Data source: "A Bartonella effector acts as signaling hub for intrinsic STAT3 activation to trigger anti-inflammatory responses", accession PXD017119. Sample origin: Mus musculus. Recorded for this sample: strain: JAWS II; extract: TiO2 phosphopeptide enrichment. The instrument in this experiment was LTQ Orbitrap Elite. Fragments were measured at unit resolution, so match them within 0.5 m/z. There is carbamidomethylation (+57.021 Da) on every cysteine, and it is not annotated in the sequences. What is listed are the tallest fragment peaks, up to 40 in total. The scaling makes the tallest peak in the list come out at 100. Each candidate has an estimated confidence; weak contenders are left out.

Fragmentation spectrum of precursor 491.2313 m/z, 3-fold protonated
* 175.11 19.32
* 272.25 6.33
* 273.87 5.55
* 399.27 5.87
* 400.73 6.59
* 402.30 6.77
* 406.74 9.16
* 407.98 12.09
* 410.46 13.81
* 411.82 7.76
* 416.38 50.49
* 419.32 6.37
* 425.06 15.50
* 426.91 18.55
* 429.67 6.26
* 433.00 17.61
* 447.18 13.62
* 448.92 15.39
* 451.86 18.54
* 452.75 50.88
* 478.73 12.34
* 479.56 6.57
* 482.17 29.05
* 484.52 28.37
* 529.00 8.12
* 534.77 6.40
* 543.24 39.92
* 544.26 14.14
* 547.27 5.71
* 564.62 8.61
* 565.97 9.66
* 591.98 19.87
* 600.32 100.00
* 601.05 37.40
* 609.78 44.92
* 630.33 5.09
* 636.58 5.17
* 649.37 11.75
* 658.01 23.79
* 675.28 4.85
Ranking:
1. RSFSS(+79.97)QRPGVDR | 75%
2. RSFS(+79.97)SQRPGVDR | 15%
3. RS(+79.97)FSSQRPGVDR | 5%
From protein: Protein PRRC2C (Prrc2c, Q3TLH4)
Taxon: Mus musculus
Observed mass: 1470.672 Da
Peak assignments, taking the likeliest candidate:
* 175.11 19.32 [y1+]
* 272.25 6.33 [unknown]
* 273.87 5.55 [unknown]
* 399.27 5.87 [unknown]
* 400.73 6.59 [b11-H3PO4+++]
* 402.30 6.77 [unknown]
* 406.74 9.16 [unknown]
* 407.98 12.09 [unknown]
* 410.46 13.81 [y10+++]
* 411.82 7.76 [unknown]
* 416.38 50.49 [b7-H3PO4++]
* 419.32 6.37 [unknown]
* 425.06 15.50 [unknown]
* 426.91 18.55 [unknown]
* 429.67 6.26 [unknown]
* 433.00 17.61 [unknown]
* 447.18 13.62 [unknown]
* 448.92 15.39 [y8-H3PO4++]
* 451.86 18.54 [unknown]
* 452.75 50.88 [unknown]
* 478.73 12.34 [unknown]
* 479.56 6.57 [unknown]
* 482.17 29.05 [unknown]
* 484.52 28.37 [unknown]
* 529.00 8.12 [unknown]
* 534.77 6.40 [unknown]
* 543.24 39.92 [y5+]
* 544.26 14.14 [y5+ isotope]
* 547.27 5.71 [b5-H3PO4+]
* 564.62 8.61 [unknown]
* 565.97 9.66 [y10-H3PO4++]
* 591.98 19.87 [b10++]
* 600.32 100.00 [b11-H3PO4++]
* 601.05 37.40 [unknown]
* 609.78 44.92 [unknown]
* 630.33 5.09 [unknown]
* 636.58 5.17 [unknown]
* 649.37 11.75 [b11++ or y11-H2O++]
* 658.01 23.79 [unknown]
* 675.28 4.85 [b6-H3PO4+]